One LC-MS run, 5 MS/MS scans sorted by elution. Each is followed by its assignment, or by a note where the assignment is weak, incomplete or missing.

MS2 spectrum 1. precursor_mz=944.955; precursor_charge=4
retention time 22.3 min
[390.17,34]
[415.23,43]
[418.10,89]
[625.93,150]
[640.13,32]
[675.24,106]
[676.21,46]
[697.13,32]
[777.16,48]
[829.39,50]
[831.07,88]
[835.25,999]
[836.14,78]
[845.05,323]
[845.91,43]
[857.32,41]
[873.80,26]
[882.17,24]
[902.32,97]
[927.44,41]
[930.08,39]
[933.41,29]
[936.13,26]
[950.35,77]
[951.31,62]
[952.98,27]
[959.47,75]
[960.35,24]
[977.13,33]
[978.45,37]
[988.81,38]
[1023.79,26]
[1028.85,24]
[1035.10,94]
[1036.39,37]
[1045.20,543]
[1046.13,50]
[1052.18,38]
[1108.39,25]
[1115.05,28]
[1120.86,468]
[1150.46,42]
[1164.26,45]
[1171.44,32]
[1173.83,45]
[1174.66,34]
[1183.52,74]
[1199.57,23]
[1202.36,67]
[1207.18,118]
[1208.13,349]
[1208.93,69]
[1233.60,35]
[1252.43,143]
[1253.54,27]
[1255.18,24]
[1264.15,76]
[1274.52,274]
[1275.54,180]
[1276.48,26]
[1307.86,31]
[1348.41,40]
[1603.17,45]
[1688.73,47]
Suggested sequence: [+229.1629]-GMP[+15.9949]GSP[+15.9949]GGP[+15.9949]GSDGK[+229.1629]P[+15.9949]GPP[+15.9949]GSQGESGRP[+15.9949]GPPGP[+15.9949]SGPR
Estimated probability: 50%
Lower-ranked matches: [+229.1629]-GM[+15.9949]PGSP[+15.9949]GGP[+15.9949]GSDGK[+229.1629]P[+15.9949]GPP[+15.9949]GSQGESGRP[+15.9949]GPP[+15.9949]GPSGPR, 15%
The doubt is over which residue is modified.
Neutral mass: 3775.791 Da
Ion assignments for the leading candidate: {"a2": 390.17, "b2": 418.10, "y13(2+)": 625.93, "b5": 675.24, "b5 iso1": 676.21, "y24(3+)": 835.25, "b14(2+)": 845.05, "b8": 902.32, "y10-17": 933.41, "y10": 950.35, "b18(2+)": 1035.10, "y22(2+)": 1045.20, "y34(3+)": 1120.86, "b22(2+)": 1199.57, "y24(2+)": 1252.43, "b23(2+)": 1264.15, "b12": 1274.52, "b12 iso1": 1275.54, "b14": 1688.73}

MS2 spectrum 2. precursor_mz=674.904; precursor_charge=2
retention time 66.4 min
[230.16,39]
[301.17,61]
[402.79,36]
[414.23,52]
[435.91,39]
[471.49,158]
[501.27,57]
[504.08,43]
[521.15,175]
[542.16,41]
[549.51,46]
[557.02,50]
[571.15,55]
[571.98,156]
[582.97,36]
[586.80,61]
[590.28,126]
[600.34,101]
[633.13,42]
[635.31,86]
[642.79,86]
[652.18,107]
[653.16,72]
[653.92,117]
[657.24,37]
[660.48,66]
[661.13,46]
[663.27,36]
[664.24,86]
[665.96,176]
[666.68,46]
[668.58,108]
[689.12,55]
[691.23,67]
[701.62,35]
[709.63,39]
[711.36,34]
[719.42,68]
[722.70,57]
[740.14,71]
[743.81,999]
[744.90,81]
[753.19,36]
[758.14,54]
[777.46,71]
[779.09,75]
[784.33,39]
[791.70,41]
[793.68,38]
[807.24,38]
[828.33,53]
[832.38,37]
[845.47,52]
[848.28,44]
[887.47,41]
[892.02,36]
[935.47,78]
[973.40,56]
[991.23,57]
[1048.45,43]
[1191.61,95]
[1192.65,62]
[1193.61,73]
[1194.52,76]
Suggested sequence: [+229.1629]-AISALC[+57.0215]QK[+229.1629]
Estimated probability: 90%
Lower-ranked matches: none close
Modifications: a TMT 6/10/11-plex tag on the N-terminus, carbamidomethylation on C6 and a TMT 6/10/11-plex tag on K8; Calculated monoisotopic mass: 1347.7950 Da; Explained intensity: 15%; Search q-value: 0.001; Neutral mass: 1347.793 Da
Ion assignments: {"b1": 301.17, "b2": 414.23, "b3": 501.27, "y3": 664.24, "precursor-18(2+)": 665.96, "y4": 777.46, "b6": 845.47, "y5": 848.28, "y6": 935.47, "b7": 973.40, "y7": 1048.45}

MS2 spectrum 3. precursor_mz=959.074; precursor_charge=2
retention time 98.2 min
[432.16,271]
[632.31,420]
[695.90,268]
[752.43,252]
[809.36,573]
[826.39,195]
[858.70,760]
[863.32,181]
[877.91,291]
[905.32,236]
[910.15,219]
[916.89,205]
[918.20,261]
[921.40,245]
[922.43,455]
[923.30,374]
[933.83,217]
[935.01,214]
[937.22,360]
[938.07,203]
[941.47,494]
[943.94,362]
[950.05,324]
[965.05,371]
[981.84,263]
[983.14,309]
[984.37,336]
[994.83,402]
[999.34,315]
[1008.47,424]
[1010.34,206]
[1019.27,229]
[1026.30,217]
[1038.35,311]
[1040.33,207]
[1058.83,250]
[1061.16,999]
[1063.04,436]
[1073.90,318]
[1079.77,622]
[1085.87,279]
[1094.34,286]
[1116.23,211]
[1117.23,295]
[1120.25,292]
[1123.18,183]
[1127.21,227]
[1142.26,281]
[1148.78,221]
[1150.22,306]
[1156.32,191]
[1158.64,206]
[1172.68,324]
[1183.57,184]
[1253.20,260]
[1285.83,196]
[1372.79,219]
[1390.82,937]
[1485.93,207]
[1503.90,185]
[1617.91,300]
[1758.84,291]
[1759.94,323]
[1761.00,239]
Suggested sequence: SLVNLGGSK[+229.1629]SISISVAR
Estimated probability: 99%
Lower-ranked matches: none close
Modifications: a TMT 6/10/11-plex tag on K9; Calculated monoisotopic mass: 1916.1258 Da; Explained intensity: 23%; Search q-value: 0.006; Source protein: Keratin, type II cytoskeletal 1 (KRT1, P04264); Neutral mass: 1916.133 Da
Ion assignments: {"y4": 432.16, "y6": 632.31, "y12(2+)": 695.90, "y13(2+)": 752.43, "y14(2+)": 809.36, "precursor-18(2+)": 950.05, "b9": 1085.87, "b10": 1172.68, "b11": 1285.83, "b12": 1372.79, "y12": 1390.82, "b13": 1485.93, "y13": 1503.90, "y14": 1617.91}

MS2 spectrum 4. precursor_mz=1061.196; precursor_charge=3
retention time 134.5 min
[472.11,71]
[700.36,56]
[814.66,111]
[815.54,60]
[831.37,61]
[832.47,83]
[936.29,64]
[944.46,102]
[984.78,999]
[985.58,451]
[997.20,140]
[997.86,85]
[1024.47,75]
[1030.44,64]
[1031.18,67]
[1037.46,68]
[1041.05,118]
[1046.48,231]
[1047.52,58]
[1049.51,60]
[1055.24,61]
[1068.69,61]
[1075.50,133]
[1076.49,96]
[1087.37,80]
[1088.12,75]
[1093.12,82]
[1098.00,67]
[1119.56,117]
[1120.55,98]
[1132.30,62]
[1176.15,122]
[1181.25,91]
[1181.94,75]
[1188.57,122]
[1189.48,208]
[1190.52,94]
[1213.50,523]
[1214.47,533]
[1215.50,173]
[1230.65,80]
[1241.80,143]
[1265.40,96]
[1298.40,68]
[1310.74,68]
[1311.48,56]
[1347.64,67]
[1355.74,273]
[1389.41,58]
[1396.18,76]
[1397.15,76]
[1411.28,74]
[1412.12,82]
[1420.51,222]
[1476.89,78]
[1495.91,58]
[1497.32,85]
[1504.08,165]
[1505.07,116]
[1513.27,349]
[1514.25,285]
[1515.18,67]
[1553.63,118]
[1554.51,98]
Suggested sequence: [+229.1629]-LENNMLMLPSVRPQDAGTYVC[+57.0215]TATN[+0.9840]R
Estimated probability: 55%
Lower-ranked matches: [+229.1629]-LENNMLMLPSVRPQ[+0.9840]DAGTYVC[+57.0215]TATNR, 30%
The doubt is over which residue is modified.
Source protein: Basement membrane-specific heparan sulfate proteoglycan core protein (HSPG2, P98160); Neutral mass: 3180.566 Da
Ion assignments for the leading candidate: {"b2": 472.11, "b4": 700.36, "b12(2+)": 814.66, "b5": 831.37, "b6": 944.46, "b15(2+)": 984.78, "y18(2+)": 997.86, "precursor-18(3+)": 1055.24, "b7": 1075.50, "b7 iso1": 1076.49, "y20(2+)": 1119.56, "y21(2+)": 1176.15, "b8": 1188.57, "y11": 1214.47, "y11 iso1": 1215.50, "y22(2+)": 1241.80, "y12-18": 1311.48, "y24(2+)": 1355.74, "b23(2+)": 1396.18, "y25-18(2+)": 1411.28, "y25(2+)": 1420.51, "b25(2+)": 1504.08}

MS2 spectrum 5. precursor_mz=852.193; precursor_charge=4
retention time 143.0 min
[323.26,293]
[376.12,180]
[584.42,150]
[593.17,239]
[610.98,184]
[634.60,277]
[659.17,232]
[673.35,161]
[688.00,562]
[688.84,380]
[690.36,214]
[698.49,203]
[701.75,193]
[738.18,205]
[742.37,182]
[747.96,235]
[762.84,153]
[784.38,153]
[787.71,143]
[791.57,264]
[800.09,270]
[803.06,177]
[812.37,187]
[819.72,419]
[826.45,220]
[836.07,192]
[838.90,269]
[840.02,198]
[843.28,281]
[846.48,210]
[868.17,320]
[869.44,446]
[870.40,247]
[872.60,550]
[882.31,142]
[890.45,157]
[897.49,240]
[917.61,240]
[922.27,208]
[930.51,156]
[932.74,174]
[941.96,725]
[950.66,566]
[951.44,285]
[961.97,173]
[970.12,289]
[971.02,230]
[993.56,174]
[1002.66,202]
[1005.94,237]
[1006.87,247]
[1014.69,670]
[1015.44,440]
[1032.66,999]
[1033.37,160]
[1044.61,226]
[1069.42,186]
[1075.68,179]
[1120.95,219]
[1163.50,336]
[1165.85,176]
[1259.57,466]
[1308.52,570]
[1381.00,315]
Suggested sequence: [+229.1629]-GLLALGDYMNVQCHACIGGTNVGEDIRK[+229.1629]
Estimated probability: 90%
Lower-ranked matches: none close
Modifications: a TMT 6/10/11-plex tag on the N-terminus and a TMT 6/10/11-plex tag on K28; Calculated monoisotopic mass: 3404.7409 Da; Explained intensity: 23%; Source protein: Eukaryotic initiation factor 4A-III (EIF4A3, P38919); Neutral mass: 3404.743 Da
Ion assignments: {"y3(2+)": 323.26, "y1": 376.12, "b4": 584.42, "y11(2+)": 688.00, "y21(3+)": 846.48, "b7": 869.44, "b7 iso1": 870.40, "b8": 1032.66, "b9": 1163.50, "b23(2+) or b10-18": 1259.57, "b25(2+)": 1381.00}

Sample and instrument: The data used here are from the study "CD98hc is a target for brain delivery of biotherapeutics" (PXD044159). The origin of the sample is Homo sapiens. Peptides were generated by digestion with trypsin. Fragment spectra were generated by CID and measured on Orbitrap Fusion. The fragment scans are low resolution (about ±0.5 m/z).